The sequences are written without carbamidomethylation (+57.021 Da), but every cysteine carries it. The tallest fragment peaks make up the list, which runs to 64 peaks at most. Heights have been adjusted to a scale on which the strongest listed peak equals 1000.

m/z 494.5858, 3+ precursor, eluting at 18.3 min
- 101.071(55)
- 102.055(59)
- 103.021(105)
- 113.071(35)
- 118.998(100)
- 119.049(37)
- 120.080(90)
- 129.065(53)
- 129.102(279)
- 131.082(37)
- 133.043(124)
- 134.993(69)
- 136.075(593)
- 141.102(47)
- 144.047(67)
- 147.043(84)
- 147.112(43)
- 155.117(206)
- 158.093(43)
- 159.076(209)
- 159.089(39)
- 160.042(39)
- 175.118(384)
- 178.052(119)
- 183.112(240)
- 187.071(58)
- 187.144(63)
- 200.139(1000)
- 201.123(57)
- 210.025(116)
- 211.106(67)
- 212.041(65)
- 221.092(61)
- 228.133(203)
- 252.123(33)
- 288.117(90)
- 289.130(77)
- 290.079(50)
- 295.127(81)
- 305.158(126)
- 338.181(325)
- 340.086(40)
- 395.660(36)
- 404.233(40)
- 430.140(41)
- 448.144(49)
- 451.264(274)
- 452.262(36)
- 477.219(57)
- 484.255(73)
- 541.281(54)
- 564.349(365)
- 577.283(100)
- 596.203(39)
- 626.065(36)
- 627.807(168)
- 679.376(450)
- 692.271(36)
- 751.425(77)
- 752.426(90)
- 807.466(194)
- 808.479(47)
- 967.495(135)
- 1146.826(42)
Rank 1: NLTGECKDLIYR (firm)
Modifications: only the fixed ones; Molecular formula: C63H104N18O21S; Precursor mass error: +0.8 ppm; Share of listed intensity explained: 64%; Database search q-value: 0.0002; Source protein: Testis-specific serine/threonine-protein kinase 2 (Tssk2, O54863); Position in protein: 240-251; Organism: Mus musculus; Residues the ladder does not order: N1-L2, G4-E5
Peaks accounted for:
imm E	102.055
internal TG-CO	131.082
imm C(cam)	133.043
imm Y	136.075
y1-NH3	158.093
internal TG	159.076
y1	175.118
internal GE	187.071
a2	200.139
b2-NH3	211.106
b2	228.133
internal TGE	288.117
internal CK	289.130
internal EC	290.079
y2	338.181
y6 2+	404.233
internal TGEC	448.144
y3	451.264
y7 2+	484.255
y4	564.349
y9 2+	577.283
y10 2+	627.807
y5	679.376
y6	807.466
y7	967.495

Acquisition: Taxonomy: Mus musculus. Experimental condition: strain: C57BL/6; material: testis lysate; treatment: anti-TSSK2 immunoprecipitation; extract: co-immunoprecipitation on Protein G beads. Enzymatic digestion was performed using trypsin. The instrument in this experiment was Q Exactive HF; ions were fragmented by HCD.